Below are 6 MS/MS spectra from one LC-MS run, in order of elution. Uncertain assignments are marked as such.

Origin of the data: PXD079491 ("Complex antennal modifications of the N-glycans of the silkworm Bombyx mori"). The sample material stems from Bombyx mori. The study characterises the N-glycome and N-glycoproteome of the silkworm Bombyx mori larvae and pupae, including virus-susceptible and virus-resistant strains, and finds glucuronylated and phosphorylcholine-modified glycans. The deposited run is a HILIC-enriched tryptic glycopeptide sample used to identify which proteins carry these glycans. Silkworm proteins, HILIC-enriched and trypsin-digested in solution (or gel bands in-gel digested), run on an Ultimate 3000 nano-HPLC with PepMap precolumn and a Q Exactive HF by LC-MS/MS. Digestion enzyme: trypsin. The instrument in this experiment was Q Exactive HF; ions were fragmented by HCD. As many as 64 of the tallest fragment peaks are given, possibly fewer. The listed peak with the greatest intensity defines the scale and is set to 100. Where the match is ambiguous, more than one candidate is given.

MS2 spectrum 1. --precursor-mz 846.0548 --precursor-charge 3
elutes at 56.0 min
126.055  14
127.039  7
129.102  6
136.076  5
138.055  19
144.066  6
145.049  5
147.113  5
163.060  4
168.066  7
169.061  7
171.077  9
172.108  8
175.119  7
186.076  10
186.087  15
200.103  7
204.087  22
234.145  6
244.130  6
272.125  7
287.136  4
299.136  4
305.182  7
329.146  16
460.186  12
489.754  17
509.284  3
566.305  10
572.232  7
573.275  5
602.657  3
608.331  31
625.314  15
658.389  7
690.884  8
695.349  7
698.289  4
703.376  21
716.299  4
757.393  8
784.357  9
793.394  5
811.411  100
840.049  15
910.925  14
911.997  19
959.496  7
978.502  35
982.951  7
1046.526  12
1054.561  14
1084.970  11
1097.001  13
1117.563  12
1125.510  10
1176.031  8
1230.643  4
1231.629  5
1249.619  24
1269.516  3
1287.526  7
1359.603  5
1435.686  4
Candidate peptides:
1) GQTGPMGSP[+15.9949]GSQGEP[+15.9949]GTP[+15.9949]GIEGPAGHK: unlikely
Neutral mass: 2535.143 Da
Assigned peaks:
126.055  14 = ?
127.039  7 = ?
129.102  6 = y1-H2O
136.076  5 = ?
138.055  19 = ?
144.066  6 = ?
145.049  5 = ?
147.113  5 = y1
163.060  4 = ?
168.066  7 = ?
169.061  7 = b2-NH3
171.077  9 = ?
172.108  8 = ?
175.119  7 = ?
186.076  10 = ?
186.087  15 = b2
200.103  7 = ?
204.087  22 = ?
234.145  6 = ?
244.130  6 = ?
272.125  7 = internal P[+15.9949]GT
287.136  4 = b3
299.136  4 = ?
305.182  7 = ?
329.146  16 = internal GTP[+15.9949]G
460.186  12 = ?
489.754  17 = y10 2+
509.284  3 = y5
566.305  10 = y6
572.232  7 = internal P[+15.9949]GSQGE
573.275  5 = ?
602.657  3 = ?
608.331  31 = ?
625.314  15 = y13 2+
658.389  7 = ?
690.884  8 = ?
695.349  7 = y7
698.289  4 = b8-H2O
703.376  21 = ?
716.299  4 = b8
757.393  8 = ?
784.357  9 = y25 3+
793.394  5 = ?
811.411  100 = ?
840.049  15 = precursor-H2O 3+
910.925  14 = y19 2+
911.997  19 = ?
959.496  7 = ?
978.502  35 = y10
982.951  7 = y21 2+
1046.526  12 = ?
1054.561  14 = ?
1084.970  11 = ?
1097.001  13 = y23 2+
1117.563  12 = ?
1125.510  10 = y24 2+
1176.031  8 = y25 2+
1230.643  4 = ?
1231.629  5 = ?
1249.619  24 = y13
1269.516  3 = b14-H2O
1287.526  7 = b14
1359.603  5 = ?
1435.686  4 = y15

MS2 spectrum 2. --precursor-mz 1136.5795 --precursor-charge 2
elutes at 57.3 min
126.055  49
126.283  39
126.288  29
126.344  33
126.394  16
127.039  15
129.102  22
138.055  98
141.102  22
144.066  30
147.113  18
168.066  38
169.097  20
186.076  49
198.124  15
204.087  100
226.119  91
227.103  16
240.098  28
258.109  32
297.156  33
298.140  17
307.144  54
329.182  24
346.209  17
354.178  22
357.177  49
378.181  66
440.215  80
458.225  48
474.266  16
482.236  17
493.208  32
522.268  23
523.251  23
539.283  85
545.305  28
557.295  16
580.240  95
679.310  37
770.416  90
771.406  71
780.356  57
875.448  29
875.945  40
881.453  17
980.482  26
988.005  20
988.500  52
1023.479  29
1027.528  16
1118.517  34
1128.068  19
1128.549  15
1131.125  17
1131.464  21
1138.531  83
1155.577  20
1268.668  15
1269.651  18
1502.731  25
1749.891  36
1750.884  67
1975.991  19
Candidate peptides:
1) APQPQPQQQ[+0.9840]LEQQPQAQQAK: possible
2) APQPQPQQQLEQ[+0.9840]QPQAQQAK: unlikely
3) APQPQPQQ[+0.9840]QLEQQPQAQQAK: unlikely
4) APQPQ[+0.9840]PQQQLEQQPQAQQAK: unlikely
Positional isomers that this scan does not fully resolve.
Neutral mass: 2271.144 Da
Assigned peaks (first sequence):
126.055  49 = ?
126.283  39 = ?
126.288  29 = ?
126.344  33 = ?
126.394  16 = ?
127.039  15 = ?
129.102  22 = y1-H2O
138.055  98 = ?
141.102  22 = a2
144.066  30 = ?
147.113  18 = y1
168.066  38 = ?
169.097  20 = b2
186.076  49 = ?
198.124  15 = ?
204.087  100 = ?
226.119  91 = ?
227.103  16 = ?
240.098  28 = ?
258.109  32 = ?
297.156  33 = b3
298.140  17 = ?
307.144  54 = ?
329.182  24 = y3-NH3
346.209  17 = y3
354.178  22 = internal QPQ
357.177  49 = ?
378.181  66 = ?
440.215  80 = ?
458.225  48 = ?
474.266  16 = y4
482.236  17 = internal QPQQ
493.208  32 = ?
522.268  23 = b5
523.251  23 = ?
539.283  85 = ?
545.305  28 = y5
557.295  16 = ?
580.240  95 = ?
679.310  37 = ?
770.416  90 = y7
771.406  71 = ?
780.356  57 = ?
875.448  29 = b8
875.945  40 = y15 2+
881.453  17 = y8-NH3
980.482  26 = ?
988.005  20 = ?
988.500  52 = y17 2+
1023.479  29 = ?
1027.528  16 = ?
1118.517  34 = ?
1128.068  19 = precursor-NH3 2+
1128.549  15 = ?
1131.125  17 = ?
1131.464  21 = ?
1138.531  83 = ?
1155.577  20 = y10
1268.668  15 = y11
1269.651  18 = ?
1502.731  25 = b13
1749.891  36 = ?
1750.884  67 = y15
1975.991  19 = y17

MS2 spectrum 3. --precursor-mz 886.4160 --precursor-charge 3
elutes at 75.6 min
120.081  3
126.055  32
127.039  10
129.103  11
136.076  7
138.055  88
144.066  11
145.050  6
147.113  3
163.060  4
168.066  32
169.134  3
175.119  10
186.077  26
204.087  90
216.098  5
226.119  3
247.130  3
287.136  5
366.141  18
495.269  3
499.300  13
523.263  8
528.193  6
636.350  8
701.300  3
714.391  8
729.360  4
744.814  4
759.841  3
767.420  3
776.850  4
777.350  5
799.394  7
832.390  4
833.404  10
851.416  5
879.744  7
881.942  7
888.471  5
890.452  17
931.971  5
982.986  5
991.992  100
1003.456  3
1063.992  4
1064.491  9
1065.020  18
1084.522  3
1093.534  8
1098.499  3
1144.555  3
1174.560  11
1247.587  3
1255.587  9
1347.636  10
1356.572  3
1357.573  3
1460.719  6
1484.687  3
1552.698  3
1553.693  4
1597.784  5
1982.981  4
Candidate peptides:
1) EVGNHLHESVPVDDDEDHNLVER isolated at M+3: possible
Neutral mass: 2656.226 Da (M+3 peak)
Assigned peaks:
120.081  3 = ?
126.055  32 = ?
127.039  10 = ?
129.103  11 = ?
136.076  7 = ?
138.055  88 = ?
144.066  11 = ?
145.050  6 = ?
147.113  3 = ?
163.060  4 = ?
168.066  32 = ?
169.134  3 = ?
175.119  10 = y1
186.077  26 = ?
204.087  90 = ?
216.098  5 = ?
226.119  3 = ?
247.130  3 = ?
287.136  5 = y2-NH3
366.141  18 = ?
495.269  3 = ?
499.300  13 = ?
523.263  8 = ?
528.193  6 = ?
636.350  8 = ?
701.300  3 = ?
714.391  8 = ?
729.360  4 = ?
744.814  4 = ?
759.841  3 = ?
767.420  3 = y6
776.850  4 = y13 2+
777.350  5 = y13 2+ isotope
799.394  7 = ?
832.390  4 = ?
833.404  10 = ?
851.416  5 = ?
879.744  7 = precursor-NH3 3+
881.942  7 = ?
888.471  5 = ?
890.452  17 = ?
931.971  5 = ?
982.986  5 = ?
991.992  100 = ?
1003.456  3 = b9
1063.992  4 = ?
1064.491  9 = ?
1065.020  18 = ?
1084.522  3 = b10-H2O
1093.534  8 = ?
1098.499  3 = ?
1144.555  3 = ?
1174.560  11 = ?
1247.587  3 = ?
1255.587  9 = ?
1347.636  10 = ?
1356.572  3 = y11
1357.573  3 = y11 isotope
1460.719  6 = ?
1484.687  3 = ?
1552.698  3 = y13
1553.693  4 = y13 isotope
1597.784  5 = ?
1982.981  4 = ?

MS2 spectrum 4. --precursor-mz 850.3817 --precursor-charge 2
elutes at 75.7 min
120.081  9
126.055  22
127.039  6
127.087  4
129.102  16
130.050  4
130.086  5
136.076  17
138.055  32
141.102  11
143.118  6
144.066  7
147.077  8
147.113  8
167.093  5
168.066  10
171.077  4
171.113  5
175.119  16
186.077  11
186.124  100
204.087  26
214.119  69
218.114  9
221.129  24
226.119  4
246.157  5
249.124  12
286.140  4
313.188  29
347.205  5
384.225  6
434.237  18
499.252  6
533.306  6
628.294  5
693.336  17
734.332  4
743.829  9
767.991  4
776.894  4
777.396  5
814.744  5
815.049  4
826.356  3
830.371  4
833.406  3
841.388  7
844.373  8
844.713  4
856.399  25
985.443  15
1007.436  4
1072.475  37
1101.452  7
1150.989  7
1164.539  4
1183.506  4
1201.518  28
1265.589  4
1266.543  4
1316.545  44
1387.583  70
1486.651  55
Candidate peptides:
1) [+57.0215]-GVVADESEYC[+57.0215]VSTAR: likely
Neutral mass: 1698.749 Da
Assigned peaks:
120.081  9 = ?
126.055  22 = ?
127.039  6 = ?
127.087  4 = ?
129.102  16 = ?
130.050  4 = ?
130.086  5 = ?
136.076  17 = immonium Y
138.055  32 = ?
141.102  11 = ?
143.118  6 = internal VA-CO
144.066  7 = ?
147.077  8 = ?
147.113  8 = ?
167.093  5 = ?
168.066  10 = ?
171.077  4 = ?
171.113  5 = internal VA
175.119  16 = y1
186.077  11 = ?
186.124  100 = a2
204.087  26 = ?
214.119  69 = b2
218.114  9 = ?
221.129  24 = ?
226.119  4 = ?
246.157  5 = y2
249.124  12 = ?
286.140  4 = internal VAD
313.188  29 = b3
347.205  5 = y3
384.225  6 = b4
434.237  18 = y4
499.252  6 = b5
533.306  6 = y5
628.294  5 = b6
693.336  17 = y6
734.332  4 = ?
743.829  9 = y13 2+
767.991  4 = ?
776.894  4 = ?
777.396  5 = ?
814.744  5 = ?
815.049  4 = ?
826.356  3 = b8-H2O
830.371  4 = ?
833.406  3 = ?
841.388  7 = ?
844.373  8 = b8
844.713  4 = ?
856.399  25 = y7
985.443  15 = y8
1007.436  4 = b9
1072.475  37 = y9
1101.452  7 = ?
1150.989  7 = ?
1164.539  4 = ?
1183.506  4 = y10-H2O
1201.518  28 = y10
1265.589  4 = ?
1266.543  4 = b11
1316.545  44 = y11
1387.583  70 = y12
1486.651  55 = y13

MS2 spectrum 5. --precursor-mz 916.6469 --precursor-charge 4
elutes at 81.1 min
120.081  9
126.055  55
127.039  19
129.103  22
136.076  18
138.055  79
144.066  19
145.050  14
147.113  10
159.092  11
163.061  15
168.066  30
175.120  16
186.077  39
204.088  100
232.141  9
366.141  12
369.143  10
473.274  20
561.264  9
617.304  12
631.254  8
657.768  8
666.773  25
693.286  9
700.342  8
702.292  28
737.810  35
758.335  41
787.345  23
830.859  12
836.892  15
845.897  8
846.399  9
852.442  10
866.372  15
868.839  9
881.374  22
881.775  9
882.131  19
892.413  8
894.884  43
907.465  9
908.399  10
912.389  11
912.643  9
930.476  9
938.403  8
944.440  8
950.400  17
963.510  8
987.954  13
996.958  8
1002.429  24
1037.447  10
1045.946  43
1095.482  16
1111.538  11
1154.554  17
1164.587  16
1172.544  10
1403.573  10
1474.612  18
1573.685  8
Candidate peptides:
1) EWEESRGEEEAAAVSSQGSEPSS[+79.9663]PHQQIAEEGR: probable
Neutral mass: 3662.558 Da
Assigned peaks:
120.081  9 = ?
126.055  55 = ?
127.039  19 = ?
129.103  22 = ?
136.076  18 = ?
138.055  79 = ?
144.066  19 = ?
145.050  14 = ?
147.113  10 = ?
159.092  11 = immonium W
163.061  15 = ?
168.066  30 = ?
175.120  16 = y1
186.077  39 = ?
204.088  100 = ?
232.141  9 = y2
366.141  12 = ?
369.143  10 = ?
473.274  20 = ?
561.264  9 = y5
617.304  12 = y11-H3PO4 2+
631.254  8 = b10 2+
657.768  8 = b11-H2O 2+
666.773  25 = b11 2+
693.286  9 = b12-H2O 2+
700.342  8 = ?
702.292  28 = b12 2+
737.810  35 = b13 2+
758.335  41 = y13 2+
787.345  23 = b14 2+
830.859  12 = b15 2+
836.892  15 = ?
845.897  8 = y16-H3PO4 2+
846.399  9 = y16-H3PO4 2+ isotope
852.442  10 = ?
866.372  15 = y15 2+
868.839  9 = ?
881.374  22 = ?
881.775  9 = ?
882.131  19 = ?
892.413  8 = ?
894.884  43 = y16 2+
907.465  9 = ?
908.399  10 = ?
912.389  11 = precursor-NH3 4+
912.643  9 = precursor-NH3 4+ isotope
930.476  9 = y8
938.403  8 = b17 2+
944.440  8 = ?
950.400  17 = y17-NH3 2+
963.510  8 = ?
987.954  13 = ?
996.958  8 = y19-H3PO4 2+
1002.429  24 = y18 2+
1037.447  10 = ?
1045.946  43 = y19 2+
1095.482  16 = y20 2+
1111.538  11 = ?
1154.554  17 = ?
1164.587  16 = y10
1172.544  10 = ?
1403.573  10 = b12
1474.612  18 = b13
1573.685  8 = b14

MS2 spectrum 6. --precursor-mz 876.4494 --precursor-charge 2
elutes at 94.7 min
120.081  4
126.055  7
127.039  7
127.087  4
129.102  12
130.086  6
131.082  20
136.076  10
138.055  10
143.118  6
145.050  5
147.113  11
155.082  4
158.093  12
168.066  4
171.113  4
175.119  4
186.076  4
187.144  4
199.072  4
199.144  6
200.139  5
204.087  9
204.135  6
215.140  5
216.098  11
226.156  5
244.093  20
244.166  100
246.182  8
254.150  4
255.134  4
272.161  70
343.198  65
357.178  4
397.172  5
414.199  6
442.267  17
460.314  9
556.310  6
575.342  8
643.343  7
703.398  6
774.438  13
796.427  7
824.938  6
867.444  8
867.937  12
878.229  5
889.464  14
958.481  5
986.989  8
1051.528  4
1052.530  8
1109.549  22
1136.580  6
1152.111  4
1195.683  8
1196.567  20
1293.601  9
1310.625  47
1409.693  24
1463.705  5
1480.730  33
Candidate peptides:
1) [+57.0215]-TLAVNSGYDAQDTIVK: likely
Neutral mass: 1750.884 Da
Assigned peaks:
120.081  4 = ?
126.055  7 = ?
127.039  7 = ?
127.087  4 = ?
129.102  12 = y1-H2O
130.086  6 = y1-NH3
131.082  20 = a1
136.076  10 = immonium Y
138.055  10 = ?
143.118  6 = internal AV-CO
145.050  5 = ?
147.113  11 = y1
155.082  4 = ?
158.093  12 = ?
168.066  4 = ?
171.113  4 = internal AV
175.119  4 = ?
186.076  4 = ?
187.144  4 = internal TI-CO
199.072  4 = ?
199.144  6 = ?
200.139  5 = ?
204.087  9 = ?
204.135  6 = ?
215.140  5 = internal TI
216.098  11 = internal QD-CO
226.156  5 = ?
244.093  20 = internal QD
244.166  100 = a2
246.182  8 = y2
254.150  4 = b2-H2O
255.134  4 = ?
272.161  70 = b2
343.198  65 = b3
357.178  4 = ?
397.172  5 = ?
414.199  6 = ?
442.267  17 = b4
460.314  9 = y4
556.310  6 = b5
575.342  8 = y5
643.343  7 = b6
703.398  6 = y6
774.438  13 = y7
796.427  7 = ?
824.938  6 = ?
867.444  8 = precursor-H2O 2+
867.937  12 = precursor-NH3 2+
878.229  5 = ?
889.464  14 = y8
958.481  5 = ?
986.989  8 = ?
1051.528  4 = ?
1052.530  8 = y9
1109.549  22 = y10
1136.580  6 = ?
1152.111  4 = ?
1195.683  8 = ?
1196.567  20 = ?
1293.601  9 = y12-NH3
1310.625  47 = y12
1409.693  24 = y13
1463.705  5 = y14-NH3
1480.730  33 = y14